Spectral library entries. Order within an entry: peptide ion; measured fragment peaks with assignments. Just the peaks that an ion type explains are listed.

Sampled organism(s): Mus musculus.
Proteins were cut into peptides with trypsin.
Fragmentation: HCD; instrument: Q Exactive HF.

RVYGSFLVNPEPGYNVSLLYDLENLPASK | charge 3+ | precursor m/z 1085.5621
1. 136.0757 / 6 immonium Y
2. 147.1128 / 4 y(1)
3. 155.0813 / 5 int(PG)
4. 169.0970 / 3 int(PA)
5. 199.1072 / 7 int(PE-CO)
6. 212.1026 / 7 int(NP)
7. 214.1184 / 7 int(VN)
8. 216.1345 / 4 y(2)-H2O
9. 227.1023 / 16 int(PE)
10. 234.1446 / 14 y(2)
11. 256.1288 / 5 int(PAS)
12. 305.1816 / 4 y(3)
13. 318.1440 / 6 int(PGY)
14. 341.1446 / 8 int(NPE)
15. 384.2232 / 6 y(4)-H2O
16. 402.2343 / 100 y(4)
17. 412.2277 / 4 b(7)++
18. 432.1872 / 24 int(PGYN)
19. 461.7604 / 3 b(8)++
20. 515.3170 / 10 y(5)
21. 531.2556 / 24 int(PGYNV)
22. 563.2948 / 3 b(5)
23. 618.2855 / 5 int(PGYNVS)
24. 623.3212 / 4 b(11)-NH3++
25. 629.3610 / 13 y(6)
26. 710.3624 / 11 b(6)
27. 758.4042 / 12 y(7)
28. 795.4522 / 5 a(7)
29. 823.4444 / 23 b(7)
30. 894.5208 / 14 a(8)
31. 896.9526 / 6 b(16)++
32. 922.5138 / 56 b(8)
33. 986.5129 / 20 y(9)
34. 988.0059 / 5 b(18)-H2O++
35. 997.0153 / 18 b(18)++
36. 1008.5593 / 5 a(9)
37. 1019.5281 / 4 b(9)-NH3
38. 1036.5562 / 69 b(9)
39. 1110.0634 / 4 y(20)++
40. 1149.5782 / 37 y(10)
41. 1234.6537 / 10 a(11)
42. 1245.6266 / 4 b(11)-NH3
43. 1262.6536 / 97 b(11)
44. 1375.7521 / 7 y(12)
45. 1462.7766 / 20 y(13)
46. 1561.8395 / 4 y(14)
47. 1579.7767 / 3 b(14)
Match probability: 99%

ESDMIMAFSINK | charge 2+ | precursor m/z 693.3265
1. 102.0553 / 38 a(1)
2. 104.0535 / 15 immonium M
3. 120.0810 / 70 immonium F
4. 129.1024 / 44 y(1)-H2O
5. 130.0862 / 26 y(1)-NH3
6. 147.1124 / 37 y(1)
7. 189.0871 / 18 a(2)
8. 199.0710 / 15 b(2)-H2O
9. 261.1560 / 49 y(2)
10. 314.0973 / 38 b(3)-H2O
11. 315.1677 / 13 int(SIN)
12. 332.1087 / 53 b(3)
13. 374.2413 / 13 y(3)
14. 445.1366 / 26 b(4)-H2O
15. 461.2727 / 27 y(4)
16. 463.1503 / 13 b(4)
17. 608.3398 / 27 y(5)
18. 679.3784 / 47 y(6)
19. 810.4168 / 100 y(7)
20. 923.4991 / 34 y(8)
Match probability: 99%

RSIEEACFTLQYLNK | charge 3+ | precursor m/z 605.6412
1. 101.0714 / 12 immonium Q
2. 102.0557 / 10 immonium E
3. 120.0810 / 100 immonium F
4. 129.1024 / 32 y(1)-H2O
5. 130.0864 / 11 y(1)-NH3
6. 136.0757 / 28 immonium Y
7. 147.1128 / 22 y(1)
8. 173.1292 / 5 int(SI-CO)
9. 187.1445 / 9 int(TL-CO)
10. 201.1241 / 6 int(SI)
11. 215.1400 / 7 int(TL)
12. 221.1289 / 5 int(FT-CO)
13. 228.1336 / 5 int(LN)
14. 242.1497 / 11 int(LQ)
15. 244.1307 / 7 y(2)-NH3
16. 249.1239 / 5 int(FT)
17. 261.1558 / 31 y(2)
18. 292.1305 / 6 int(QY)
19. 343.1981 / 5 int(TLQ)
20. 357.2229 / 7 b(3)
21. 374.2408 / 15 y(3)
22. 395.1807 / 5 b(7)++
23. 405.2138 / 8 int(LQY)
24. 486.2685 / 17 b(4)
25. 519.2473 / 7 b(9)++
26. 537.3051 / 20 y(4)
27. 615.3094 / 39 b(5)
28. 648.3339 / 14 y(5)-NH3
29. 665.3596 / 17 y(5)
30. 686.3461 / 31 b(6)
31. 778.4473 / 24 y(6)
32. 789.3553 / 46 b(7)
33. 879.4930 / 16 y(7)
34. 936.4200 / 18 b(8)
35. 1019.4646 / 17 b(9)-H2O
36. 1026.5597 / 7 y(8)
37. 1037.4694 / 13 b(9)
38. 1278.6093 / 5 b(11)
Match probability: 99%

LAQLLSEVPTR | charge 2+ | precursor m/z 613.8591
1. 101.0713 / 54 immonium Q
2. 102.0556 / 11 immonium E
3. 157.1334 / 22 a(2)
4. 175.1191 / 14 y(1)
5. 185.1284 / 23 b(2)
6. 197.1291 / 9 int(VP)
7. 199.1814 / 7 int(LL-CO)
8. 200.1033 / 14 int(AQ)
9. 201.1237 / 10 int(LS)
10. 214.1557 / 8 int(QL-CO)
11. 227.1758 / 8 int(LL)
12. 242.1501 / 11 int(QL)
13. 313.1871 / 73 b(3)
14. 356.1922 / 13 y(3)-NH3
15. 373.2190 / 35 y(3)
16. 426.2705 / 16 b(4)
17. 472.2887 / 35 y(4)
18. 512.7924 / 25 y(9)-H2O++
19. 601.3320 / 21 y(5)
20. 688.3615 / 100 y(6)
21. 801.4452 / 88 y(7)
22. 914.5299 / 49 y(8)
23. 1025.5616 / 7 y(9)-NH3
24. 1042.5891 / 11 y(9)
25. 1113.6194 / 7 y(10)
Match probability: 99%

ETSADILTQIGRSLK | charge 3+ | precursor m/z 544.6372
1. 101.0710 / 11 immonium Q
2. 102.0553 / 19 a(1)
3. 129.1024 / 30 y(1)-H2O
4. 130.0861 / 24 y(1)-NH3
5. 131.0814 / 30 int(SA-CO)
6. 147.1125 / 45 y(1)
7. 159.0766 / 31 int(SA)
8. 187.1441 / 11 int(LT-CO)
9. 199.1807 / 19 int(IL-CO)
10. 201.1231 / 45 int(SL)
11. 203.1025 / 30 a(2)
12. 213.0876 / 34 b(2)-H2O
13. 215.1396 / 12 int(LT)
14. 227.1754 / 12 int(IL)
15. 229.1187 / 39 int(DI)
16. 230.1137 / 9 int(TQ)
17. 231.0977 / 9 b(2)
18. 256.0907 / 9 int(SAD-H2O)
19. 260.1964 / 10 y(2)
20. 274.1028 / 62 int(SAD)
21. 300.1189 / 24 b(3)-H2O
22. 300.1547 / 11 int(ADI)
23. 371.1552 / 12 b(4)-H2O
24. 387.1884 / 12 int(SADI)
25. 392.7404 / 13 y(7)-NH3++
26. 401.2508 / 11 y(7)++
27. 451.7735 / 65 y(8)++
28. 486.1788 / 23 b(5)-H2O
29. 508.3166 / 70 y(9)++
30. 560.3504 / 54 y(5)
31. 564.8592 / 56 y(10)++
32. 613.3665 / 12 y(11)-H2O++
33. 622.3706 / 100 y(11)++
34. 657.8897 / 54 y(12)++
35. 673.4333 / 55 y(6)
36. 692.8979 / 9 y(13)-NH3++
37. 701.4061 / 70 y(13)++
38. 784.4666 / 9 y(7)-NH3
39. 801.4901 / 48 y(7)
40. 902.5417 / 82 y(8)
41. 1015.6179 / 33 y(9)
Match probability: 99%